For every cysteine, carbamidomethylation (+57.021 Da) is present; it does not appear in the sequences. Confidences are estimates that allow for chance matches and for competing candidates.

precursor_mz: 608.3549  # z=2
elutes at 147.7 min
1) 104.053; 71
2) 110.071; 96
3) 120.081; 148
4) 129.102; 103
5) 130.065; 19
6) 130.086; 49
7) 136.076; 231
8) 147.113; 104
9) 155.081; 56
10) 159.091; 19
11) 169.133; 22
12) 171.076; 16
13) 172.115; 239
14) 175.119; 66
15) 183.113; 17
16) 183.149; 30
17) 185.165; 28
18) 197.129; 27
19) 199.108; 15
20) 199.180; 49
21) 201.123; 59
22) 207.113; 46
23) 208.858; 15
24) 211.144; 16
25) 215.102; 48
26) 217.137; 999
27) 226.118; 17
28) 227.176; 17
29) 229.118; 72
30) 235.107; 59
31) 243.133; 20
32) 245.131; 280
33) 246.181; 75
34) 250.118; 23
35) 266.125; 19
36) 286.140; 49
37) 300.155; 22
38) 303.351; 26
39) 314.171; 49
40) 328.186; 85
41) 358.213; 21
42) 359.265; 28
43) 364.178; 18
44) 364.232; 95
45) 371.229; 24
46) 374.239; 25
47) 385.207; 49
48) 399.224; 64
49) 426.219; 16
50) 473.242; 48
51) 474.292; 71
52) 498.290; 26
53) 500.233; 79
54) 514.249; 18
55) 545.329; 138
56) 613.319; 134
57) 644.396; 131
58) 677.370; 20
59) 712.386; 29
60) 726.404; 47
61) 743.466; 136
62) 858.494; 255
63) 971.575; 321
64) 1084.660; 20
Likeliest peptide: unknown
Neutral mass: 1214.695 Da

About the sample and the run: Proteins extracted in Laemmli buffer with DTT, sonication, 95 °C, then urea; SDS-PAGE in-gel tryptic digest; label-free nanoLC-MS/MS on C18 with Q Exactive HF, data-dependent top-20 HCD; X!Tandem search against metagenomes. Sample conditions: organism: microbial mat metagenome (Epsilon- and Gammaproteobacteria); material: filamentous microbial biofilm; setting: shallow-water marine gas vent, about 3 m depth; extract: total protein, Laemmli buffer and urea, in-gel trypsin digest; method: label-free nanoLC-MS/MS, C18, Q Exactive HF, data-dependent acquisition. Proteins were subjected to digestion with trypsin.